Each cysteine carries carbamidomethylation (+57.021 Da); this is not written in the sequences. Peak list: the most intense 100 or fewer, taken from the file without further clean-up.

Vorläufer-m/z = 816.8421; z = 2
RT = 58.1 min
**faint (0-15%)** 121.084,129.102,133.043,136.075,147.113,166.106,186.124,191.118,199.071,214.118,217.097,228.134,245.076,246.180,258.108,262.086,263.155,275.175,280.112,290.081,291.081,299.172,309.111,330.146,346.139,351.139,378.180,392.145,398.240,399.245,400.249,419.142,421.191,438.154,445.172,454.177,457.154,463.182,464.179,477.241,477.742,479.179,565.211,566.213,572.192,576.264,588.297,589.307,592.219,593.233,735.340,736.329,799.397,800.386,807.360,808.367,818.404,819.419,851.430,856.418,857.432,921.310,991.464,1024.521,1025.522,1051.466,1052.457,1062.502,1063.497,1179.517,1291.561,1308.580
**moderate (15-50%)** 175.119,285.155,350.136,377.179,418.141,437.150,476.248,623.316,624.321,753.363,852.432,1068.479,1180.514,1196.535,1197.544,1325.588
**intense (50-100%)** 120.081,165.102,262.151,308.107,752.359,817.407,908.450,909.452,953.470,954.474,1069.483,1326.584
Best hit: FCEQCGVEFVDSR - almost certain, 99%
Elemental formula: C68H101N19O24S2; Error: -0.7 ppm; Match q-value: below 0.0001; Source protein: DNA-directed RNA polymerase subunit beta' (rpoC1, A0A0F6NFZ7); Position in protein: 86-98
Labelled peaks:
y2 262.151
imm(F) 120.081
b2 308.107
y8 908.450
y6 752.359
y9 1068.479
y6 M+1 753.363
y5 623.316
y3 377.179
b3 437.150
y10 1196.535
y11 1325.588
internal CEQ 418.141
y5 M+1 624.321
y4 476.248
y1 175.119
y2 M+1 263.155
b2 M+1 309.111
y10-NH3 1179.517
a2 280.112
b3 M+1 438.154
y3 M+1 378.180
y7 851.430
b4 565.211
internal CEQ M+1 419.142
imm(C(cam)) 133.043
imm(F) M+1 121.084
b4 M+1 566.213

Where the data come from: Species sampled: Lathyrus oleraceus. Digestion was done with trypsin. Instrument = Orbitrap Eclipse.